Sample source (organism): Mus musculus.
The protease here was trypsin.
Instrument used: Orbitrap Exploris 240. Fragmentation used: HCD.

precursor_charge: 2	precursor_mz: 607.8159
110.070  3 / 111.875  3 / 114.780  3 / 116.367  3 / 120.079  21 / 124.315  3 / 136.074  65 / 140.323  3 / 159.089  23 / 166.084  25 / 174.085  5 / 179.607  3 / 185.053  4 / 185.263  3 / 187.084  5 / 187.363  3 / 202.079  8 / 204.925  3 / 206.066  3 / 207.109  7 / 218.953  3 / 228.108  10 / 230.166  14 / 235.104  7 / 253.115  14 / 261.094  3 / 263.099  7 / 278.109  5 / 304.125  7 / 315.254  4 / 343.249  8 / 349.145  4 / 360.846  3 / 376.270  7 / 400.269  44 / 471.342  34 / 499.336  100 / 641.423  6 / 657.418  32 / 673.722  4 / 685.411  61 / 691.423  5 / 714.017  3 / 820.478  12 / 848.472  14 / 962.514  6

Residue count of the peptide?
It has 8 residues.

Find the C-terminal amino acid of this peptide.
F (phenylalanine).

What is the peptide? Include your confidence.
[+229.1629]-LGVWYNSF [almost certain]

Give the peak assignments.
{"imm F": 120.08, "imm Y": 136.07, "imm W": 159.09, "y1": 166.08, "internal-NS-CO": 174.09, "internal-NS": 202.08, "tag ion": 230.17, "y2-H2O": 235.10, "y2": 253.12, "internal-YN": 278.11, "a1": 315.25, "b1": 343.25, "y3-H2O": 349.15, "b2": 400.27, "a3": 471.34, "b3": 499.34, "a4": 657.42, "b4": 685.41, "a5": 820.48, "b5": 848.47, "b6": 962.51}

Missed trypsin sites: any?
None were missed.

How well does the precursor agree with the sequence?
The theoretical value, m/z 607.8240, yields a relative error of -13.3 ppm.